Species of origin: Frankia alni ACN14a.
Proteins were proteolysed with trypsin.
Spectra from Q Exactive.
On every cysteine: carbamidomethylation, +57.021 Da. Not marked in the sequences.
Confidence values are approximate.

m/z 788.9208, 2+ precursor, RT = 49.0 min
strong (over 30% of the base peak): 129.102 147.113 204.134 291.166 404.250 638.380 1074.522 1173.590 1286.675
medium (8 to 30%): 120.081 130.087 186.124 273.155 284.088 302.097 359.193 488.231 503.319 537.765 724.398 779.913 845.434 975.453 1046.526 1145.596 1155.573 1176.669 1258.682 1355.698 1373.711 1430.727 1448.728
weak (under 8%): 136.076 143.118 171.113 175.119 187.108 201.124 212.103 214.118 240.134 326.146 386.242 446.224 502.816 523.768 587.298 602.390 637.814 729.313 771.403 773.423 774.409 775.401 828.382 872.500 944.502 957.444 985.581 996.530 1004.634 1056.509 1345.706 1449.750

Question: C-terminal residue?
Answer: K, lysine.

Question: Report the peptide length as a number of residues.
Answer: It has 15 residues.

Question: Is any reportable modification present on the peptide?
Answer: No reportable modification.

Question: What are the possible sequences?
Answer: {"EGDVGDRVFVVLSGK": 0.99}

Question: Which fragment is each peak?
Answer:
y1	147.113
y2	204.134
y3	291.166
y4	404.250
y5	503.319
y6	602.390
y9	1004.634
y9²⁺	502.816
y11	1176.669
y12²⁺	638.380
y14²⁺	724.398
b3	302.097
b7	729.313
b8	828.382
b9	975.453
b9²⁺	488.231
b10	1074.522
b10²⁺	537.765
b11	1173.590
b11²⁺	587.298
b12	1286.675
b13	1373.711
b14	1430.727
y1-H2O	129.102
y1-NH3	130.087
y2-H2O	186.124
y2-NH3	187.108
y3-H2O	273.155
y4-H2O	386.242
b3-H2O	284.088
b9-H2O	957.444
b10-H2O	1056.509
b11-H2O	1155.573
b13-H2O	1355.698
a10	1046.526
a11	1145.596
a12	1258.682
a13	1345.706
precursor-H2O²⁺	779.913
int. LS	201.124
imm. F	120.081

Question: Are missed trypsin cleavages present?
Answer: 1 missed, following R7.